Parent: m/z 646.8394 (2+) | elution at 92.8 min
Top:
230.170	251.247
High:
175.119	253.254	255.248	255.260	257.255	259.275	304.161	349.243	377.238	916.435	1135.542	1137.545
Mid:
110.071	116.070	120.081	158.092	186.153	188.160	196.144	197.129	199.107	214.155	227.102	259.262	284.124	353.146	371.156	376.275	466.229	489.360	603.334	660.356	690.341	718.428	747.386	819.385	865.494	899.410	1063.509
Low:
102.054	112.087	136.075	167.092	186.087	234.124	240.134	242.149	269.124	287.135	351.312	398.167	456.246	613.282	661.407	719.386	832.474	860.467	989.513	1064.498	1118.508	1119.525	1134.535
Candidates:
1) (tmt)-FPEGSLEER (prob. 0.99)
PTMs: a TMT 6/10/11-plex tag on the N-terminus
Formula: C54[13C]4H90N13[15N]O19
Theoretical neutral mass: 1291.6611 Da
Share of listed intensity explained: 43%
Bonds covered: 8 of 8
Assignments:
175.119: y1
304.161: y2
690.341: y6
819.385: y7
916.435: y8
377.238: b1
603.334: b3
660.356: b4
747.386: b5
860.467: b6
989.513: b7
158.092: y1-NH3
287.135: y2-NH3
899.410: y8-NH3
349.243: a1
832.474: a6
284.124: internal PEG
371.156: internal PEGS
613.282: internal PEGSLE
102.054: immonium E
112.087: immonium R-NH3
120.081: immonium F
230.170: tag ion

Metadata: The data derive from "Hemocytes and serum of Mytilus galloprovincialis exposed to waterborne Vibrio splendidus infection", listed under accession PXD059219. The biological source of the sample is Mytilus galloprovincialis. Conditions of this sample: run type: fraction series; material: hemocytes; tmt mix: 5 control and 5 Vibrio splendidus infected pools; fraction: high pH fraction 3. The digest was prepared with trypsin. Acquisition was done on LTQ Orbitrap Elite.